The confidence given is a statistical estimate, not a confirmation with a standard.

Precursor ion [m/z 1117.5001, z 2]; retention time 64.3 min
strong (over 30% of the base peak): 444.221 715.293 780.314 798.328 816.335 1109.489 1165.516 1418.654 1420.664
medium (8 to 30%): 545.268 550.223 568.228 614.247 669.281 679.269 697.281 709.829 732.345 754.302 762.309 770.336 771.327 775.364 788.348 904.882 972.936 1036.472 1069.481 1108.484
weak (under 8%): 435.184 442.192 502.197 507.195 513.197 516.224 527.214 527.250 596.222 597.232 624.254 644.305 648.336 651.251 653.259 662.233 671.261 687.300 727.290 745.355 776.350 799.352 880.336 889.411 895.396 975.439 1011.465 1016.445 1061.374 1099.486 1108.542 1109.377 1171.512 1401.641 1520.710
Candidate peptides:
- TTSYDFTPGVEFNETTPDGR, 0.99
Modifications: none
Elemental formula: C97H140N24O37
Calculated monoisotopic mass: 2232.9811 Da
Explained intensity: 62%
Bond coverage: 11 of 19
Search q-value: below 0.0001
From protein: Lipocalin/cytosolic fatty-acid binding domain-containing protein (BJG266_LOCUS12914, A0A814CN89)
Neutral mass: 2232.986 Da
Order not fixed by the main ion series: Y4-D5, P8-V10, E14-T15, P17-R20
Peak assignments: 435.184: b4-H2O, 444.221: y4, 513.197: internal SYDF, 527.214: internal YDFT, 527.250: y5-H2O, 545.268: y5, 550.223: b5-H2O, 568.228: b5, 644.305: internal PGVEFN, 687.300: a6, 697.281: b6-H2O, 709.829: y13 2+, 715.293: b6, 775.364: y7, 788.348: a7, 798.328: b7-H2O, 816.335: b7, 889.411: y8, 895.396: b8-H2O, 972.936: y17 2+, 1016.445: y18 2+, 1036.472: y9, 1069.481: b10, 1108.484: precursor-H2O 2+, 1165.516: y10, 1401.641: y13-NH3, 1418.654: y13

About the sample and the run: The sample under study is from Adineta vaga. The sample: material: whole animal soluble protein extract. For digestion, trypsin was used. The instrument was timsTOF Pro.